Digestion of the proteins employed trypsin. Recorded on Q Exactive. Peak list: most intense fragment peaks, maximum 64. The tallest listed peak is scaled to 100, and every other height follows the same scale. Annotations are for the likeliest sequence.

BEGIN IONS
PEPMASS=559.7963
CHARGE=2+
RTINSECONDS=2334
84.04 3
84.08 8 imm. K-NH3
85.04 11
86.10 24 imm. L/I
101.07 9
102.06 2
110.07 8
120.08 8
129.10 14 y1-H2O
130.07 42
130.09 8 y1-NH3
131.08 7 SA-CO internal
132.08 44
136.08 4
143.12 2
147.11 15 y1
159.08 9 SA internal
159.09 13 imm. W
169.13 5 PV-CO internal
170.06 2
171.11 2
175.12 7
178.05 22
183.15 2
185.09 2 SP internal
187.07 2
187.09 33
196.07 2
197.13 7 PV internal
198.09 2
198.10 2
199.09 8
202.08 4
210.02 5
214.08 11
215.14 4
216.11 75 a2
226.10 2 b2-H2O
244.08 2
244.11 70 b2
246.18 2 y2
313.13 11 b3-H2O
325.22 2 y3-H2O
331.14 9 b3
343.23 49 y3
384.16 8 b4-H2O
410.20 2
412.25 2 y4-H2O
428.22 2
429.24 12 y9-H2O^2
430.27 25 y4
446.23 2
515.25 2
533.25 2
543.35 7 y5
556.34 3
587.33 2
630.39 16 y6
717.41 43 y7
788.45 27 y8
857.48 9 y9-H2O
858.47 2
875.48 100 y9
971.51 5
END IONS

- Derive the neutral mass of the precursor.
  It comes to 1117.578 Da, via (m/z − 1.00728) × 2.

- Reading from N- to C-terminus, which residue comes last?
  It is lysine (K).

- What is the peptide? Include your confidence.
  GWSASSLSPVK (confidence 99%)

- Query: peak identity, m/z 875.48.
  The signal at m/z 875.48 corresponds to y9, namely the last 9 residues (SASSLSPVK), charge 1+.

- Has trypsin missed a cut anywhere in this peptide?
  No missed sites.

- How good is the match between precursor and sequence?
  The theoretical value, m/z 559.7957, yields a relative error of +1.1 ppm.